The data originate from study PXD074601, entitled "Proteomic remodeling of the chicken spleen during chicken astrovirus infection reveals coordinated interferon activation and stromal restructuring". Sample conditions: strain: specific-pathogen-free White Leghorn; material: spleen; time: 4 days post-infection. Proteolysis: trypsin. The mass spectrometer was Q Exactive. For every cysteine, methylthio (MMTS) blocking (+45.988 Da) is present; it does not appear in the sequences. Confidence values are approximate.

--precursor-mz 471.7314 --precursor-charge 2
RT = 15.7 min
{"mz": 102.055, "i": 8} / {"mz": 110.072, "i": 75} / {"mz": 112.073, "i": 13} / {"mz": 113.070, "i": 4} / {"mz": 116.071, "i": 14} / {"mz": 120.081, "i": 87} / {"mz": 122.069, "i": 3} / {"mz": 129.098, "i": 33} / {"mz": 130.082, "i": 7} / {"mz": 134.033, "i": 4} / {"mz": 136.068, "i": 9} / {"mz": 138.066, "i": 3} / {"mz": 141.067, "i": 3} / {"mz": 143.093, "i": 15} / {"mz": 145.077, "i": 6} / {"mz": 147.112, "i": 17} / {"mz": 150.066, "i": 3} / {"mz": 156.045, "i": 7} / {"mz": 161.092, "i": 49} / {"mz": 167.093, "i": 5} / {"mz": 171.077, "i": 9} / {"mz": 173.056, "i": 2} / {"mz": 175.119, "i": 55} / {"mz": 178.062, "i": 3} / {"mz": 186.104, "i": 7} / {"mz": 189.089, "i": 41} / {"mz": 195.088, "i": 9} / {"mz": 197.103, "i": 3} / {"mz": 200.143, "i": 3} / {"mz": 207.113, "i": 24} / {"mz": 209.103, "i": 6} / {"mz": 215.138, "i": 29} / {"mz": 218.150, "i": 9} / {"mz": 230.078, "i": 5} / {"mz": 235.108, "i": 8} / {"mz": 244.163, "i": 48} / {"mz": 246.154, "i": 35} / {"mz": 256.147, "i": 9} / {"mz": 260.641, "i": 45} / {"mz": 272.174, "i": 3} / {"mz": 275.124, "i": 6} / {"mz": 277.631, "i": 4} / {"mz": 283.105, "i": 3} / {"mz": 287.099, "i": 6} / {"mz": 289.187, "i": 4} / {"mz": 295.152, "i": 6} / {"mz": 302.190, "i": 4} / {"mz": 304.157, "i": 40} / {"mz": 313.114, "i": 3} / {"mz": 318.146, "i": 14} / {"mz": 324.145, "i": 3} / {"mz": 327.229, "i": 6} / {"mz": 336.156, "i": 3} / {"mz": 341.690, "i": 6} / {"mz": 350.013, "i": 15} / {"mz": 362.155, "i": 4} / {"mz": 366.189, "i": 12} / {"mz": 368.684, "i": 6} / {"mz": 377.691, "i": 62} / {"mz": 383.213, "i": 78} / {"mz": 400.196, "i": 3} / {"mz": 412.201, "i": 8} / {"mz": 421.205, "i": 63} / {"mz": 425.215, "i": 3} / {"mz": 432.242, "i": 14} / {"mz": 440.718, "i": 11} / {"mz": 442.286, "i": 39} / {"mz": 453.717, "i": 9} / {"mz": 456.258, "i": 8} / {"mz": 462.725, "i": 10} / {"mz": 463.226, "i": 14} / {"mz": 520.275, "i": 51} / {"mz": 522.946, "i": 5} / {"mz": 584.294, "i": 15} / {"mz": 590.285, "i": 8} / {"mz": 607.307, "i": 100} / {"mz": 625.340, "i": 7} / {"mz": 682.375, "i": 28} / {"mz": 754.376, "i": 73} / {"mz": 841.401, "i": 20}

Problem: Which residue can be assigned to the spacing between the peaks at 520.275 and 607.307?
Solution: The gap equals 87.032 and corresponds to serine (S), which has a residue mass of 87.032.

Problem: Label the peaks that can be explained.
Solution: 175.12 y1 +R | 246.15 y2 +A | 383.21 y3 +H | 520.28 y4 +H | 260.64 y4++ | 607.31 y5 +S | 304.16 y5++ | 754.38 y6 +F | 377.69 y6++ | 841.40 y7 +S | 421.21 y7++ | 189.09 b2 +TS | 336.16 b3 +F | 366.19 y3-NH3 | 590.29 y5-NH3 | 295.15 y5-H2O++ | 368.68 y6-H2O++ | 412.20 y7-H2O++ | 171.08 b2-H2O | 318.15 b3-H2O | 161.09 a2 | 462.73 precursor-H2O++ | 207.11 internal SF-CO | 209.10 internal HA | 235.11 internal SF | 275.12 internal HH | 362.16 internal SHH | 110.07 immonium H | 120.08 immonium F

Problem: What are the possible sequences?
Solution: TSFSHHAR
Probability: 0.99

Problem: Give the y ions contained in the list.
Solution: y1, y2, y3, y4, y5, y6 and y7.

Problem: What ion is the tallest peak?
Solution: m/z 607.307 = y5; the last 5 residues (SHHAR), charge 1+.

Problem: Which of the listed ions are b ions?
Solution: b2 and b3.